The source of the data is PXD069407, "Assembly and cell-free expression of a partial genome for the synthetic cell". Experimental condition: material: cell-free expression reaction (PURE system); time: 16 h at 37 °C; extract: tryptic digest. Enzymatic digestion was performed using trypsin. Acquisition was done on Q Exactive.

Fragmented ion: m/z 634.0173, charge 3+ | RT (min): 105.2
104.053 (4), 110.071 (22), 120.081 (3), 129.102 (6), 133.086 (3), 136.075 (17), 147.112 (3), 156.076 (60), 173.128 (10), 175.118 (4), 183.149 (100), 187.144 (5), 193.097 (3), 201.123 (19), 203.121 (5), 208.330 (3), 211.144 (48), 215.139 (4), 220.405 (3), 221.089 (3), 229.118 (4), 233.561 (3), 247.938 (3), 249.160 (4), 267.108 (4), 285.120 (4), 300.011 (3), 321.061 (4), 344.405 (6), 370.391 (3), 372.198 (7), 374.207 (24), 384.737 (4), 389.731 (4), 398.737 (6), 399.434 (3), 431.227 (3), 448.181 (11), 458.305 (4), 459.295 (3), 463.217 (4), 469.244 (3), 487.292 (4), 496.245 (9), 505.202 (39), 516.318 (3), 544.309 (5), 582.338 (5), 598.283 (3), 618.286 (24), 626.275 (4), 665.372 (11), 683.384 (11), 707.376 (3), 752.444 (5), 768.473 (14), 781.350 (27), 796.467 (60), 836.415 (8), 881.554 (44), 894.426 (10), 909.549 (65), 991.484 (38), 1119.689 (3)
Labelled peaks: [(183.149, "PI-CO internal"), (909.549, "b9"), (156.076, "y1"), (796.467, "b8"), (211.144, "PI internal"), (881.554, "a9"), (505.202, "y4"), (991.484, "y8"), (781.350, "y6"), (374.207, "PIY internal"), (618.286, "y5"), (110.071, "imm(H)"), (136.075, "imm(Y)"), (768.473, "a8"), (665.372, "b7-H2O"), (683.384, "b7"), (448.181, "y3"), (894.426, "y7"), (496.245, "y8(2+)"), (372.198, "b4"), (398.737, "b8(2+)"), (544.309, "PIYIG internal"), (582.338, "b6"), (187.144, "IT-CO internal"), (463.217, "IGYE internal"), (215.139, "IT internal"), (267.108, "y2-H2O"), (389.731, "b8-H2O(2+)"), (285.120, "y2"), (487.292, "IPIY internal"), (707.376, "PIYIGY internal"), (469.244, "b5"), (1119.689, "b11")]
Top candidate: GGTRPITLIPIYIGYEH
Certainty: high
Calculated mass: 1899.0254 Da; Precursor error: +2.4 ppm; Share of listed intensity explained: 84%; Backbone bonds with an ion: 13 of 16; Specificity: one end was not made by the enzyme